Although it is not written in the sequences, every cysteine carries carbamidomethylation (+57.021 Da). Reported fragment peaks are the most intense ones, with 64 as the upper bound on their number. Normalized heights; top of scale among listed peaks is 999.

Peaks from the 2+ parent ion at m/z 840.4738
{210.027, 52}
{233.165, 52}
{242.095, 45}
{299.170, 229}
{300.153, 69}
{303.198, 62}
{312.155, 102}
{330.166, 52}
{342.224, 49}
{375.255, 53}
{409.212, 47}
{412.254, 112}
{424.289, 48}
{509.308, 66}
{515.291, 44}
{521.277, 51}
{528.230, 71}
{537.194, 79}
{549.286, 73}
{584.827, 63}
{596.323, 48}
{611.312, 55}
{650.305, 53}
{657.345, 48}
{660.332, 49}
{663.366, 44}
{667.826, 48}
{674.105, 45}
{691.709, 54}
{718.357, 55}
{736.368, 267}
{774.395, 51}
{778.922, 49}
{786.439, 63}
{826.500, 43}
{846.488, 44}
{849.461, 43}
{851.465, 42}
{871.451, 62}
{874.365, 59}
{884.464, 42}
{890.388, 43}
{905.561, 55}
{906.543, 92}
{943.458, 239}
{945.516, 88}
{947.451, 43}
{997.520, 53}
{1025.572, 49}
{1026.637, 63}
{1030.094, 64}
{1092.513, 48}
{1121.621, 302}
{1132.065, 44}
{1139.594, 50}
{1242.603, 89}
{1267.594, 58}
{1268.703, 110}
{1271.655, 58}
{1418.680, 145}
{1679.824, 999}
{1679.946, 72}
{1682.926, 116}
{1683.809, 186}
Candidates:
1. ANIIFN[+0.9840]TALGTIFGVK (prob. 0.25)
Explained peaks:
1121.621	y11
299.170	b3
412.254	b4
1268.703	y12
303.198	y3
905.561	y9

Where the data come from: Biological source: Mus musculus. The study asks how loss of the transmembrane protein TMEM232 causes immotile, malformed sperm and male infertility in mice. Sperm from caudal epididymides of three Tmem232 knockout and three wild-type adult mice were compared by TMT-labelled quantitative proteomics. Recorded for this sample: material: sperm from caudal epididymis; time: 8 weeks old; multiplexed genotypes: Tmem232 knockout and wild type. The proteins had been digested by trypsin. Measured on timsTOF Pro. Multiply charged fragments may be listed at their singly charged m/z, since the data were charge-deconvoluted.